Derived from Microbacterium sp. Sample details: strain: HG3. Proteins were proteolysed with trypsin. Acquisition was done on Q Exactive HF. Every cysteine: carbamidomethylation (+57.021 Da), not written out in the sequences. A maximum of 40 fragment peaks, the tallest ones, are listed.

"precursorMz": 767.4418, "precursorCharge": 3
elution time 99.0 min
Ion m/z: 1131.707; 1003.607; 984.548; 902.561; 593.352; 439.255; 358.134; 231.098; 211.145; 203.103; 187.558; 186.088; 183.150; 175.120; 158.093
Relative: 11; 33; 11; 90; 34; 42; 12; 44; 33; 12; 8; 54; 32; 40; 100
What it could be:
- NAGDFLPLLDLKTPIVPAIHR	high, 90%
Chemical formula: C107H174N28O28
Monoisotopic mass: 2299.3052 Da
Explained intensity: 86%
Bond coverage: 7 of 20
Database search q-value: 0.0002
Order not shown by the fragments: N1-A2, G3-D4, F5-L11, P14-V16, P17-H20
Fragment annotation: y1 175.120 | y5 593.352 | y8 902.561 | y9 1003.607 | y10 1131.707 | b2 186.088 | b4 358.134 | a2 158.093 | internal LP-28 183.150 | internal LP 211.145 | internal PLLD 439.255